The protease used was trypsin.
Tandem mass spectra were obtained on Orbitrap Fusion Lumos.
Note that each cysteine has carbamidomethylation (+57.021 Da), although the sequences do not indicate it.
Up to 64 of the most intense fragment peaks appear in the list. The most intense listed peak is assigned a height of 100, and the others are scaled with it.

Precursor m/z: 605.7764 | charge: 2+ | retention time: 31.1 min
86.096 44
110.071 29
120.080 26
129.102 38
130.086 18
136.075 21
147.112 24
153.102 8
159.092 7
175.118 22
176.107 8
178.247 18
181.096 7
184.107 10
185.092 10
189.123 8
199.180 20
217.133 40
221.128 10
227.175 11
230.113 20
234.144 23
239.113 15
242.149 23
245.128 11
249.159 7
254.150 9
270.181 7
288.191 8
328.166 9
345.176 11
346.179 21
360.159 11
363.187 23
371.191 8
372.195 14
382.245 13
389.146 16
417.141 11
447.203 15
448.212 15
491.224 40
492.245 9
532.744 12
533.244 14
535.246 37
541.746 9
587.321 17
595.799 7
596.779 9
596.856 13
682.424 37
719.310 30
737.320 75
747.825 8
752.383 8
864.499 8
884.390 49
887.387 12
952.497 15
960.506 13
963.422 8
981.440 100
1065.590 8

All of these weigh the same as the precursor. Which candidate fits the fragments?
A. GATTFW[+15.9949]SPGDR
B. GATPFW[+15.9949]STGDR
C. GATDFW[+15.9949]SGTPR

The answer is B, GATPFW[+15.9949]STGDR. How many b and y ions match? 5 for A, 9 for B and 5 for C.

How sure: probable, 90%
Marked peaks: 175.118 y1, 448.212 y4, 535.246 y5, 737.320 y6, 884.390 y7, 981.440 y8, 491.224 y8++, 541.746 y9++, 230.113 b3, 719.310 y6-H2O, 360.159 y6-H2O++, 963.422 y8-H2O, 532.744 y9-H2O++, 217.133 PF-CO internal, 245.128 PF internal, 447.203 PFW[+15.9949] internal, 120.080 immonium F, 159.092 immonium W, 533.244 y9-H2O++ isotope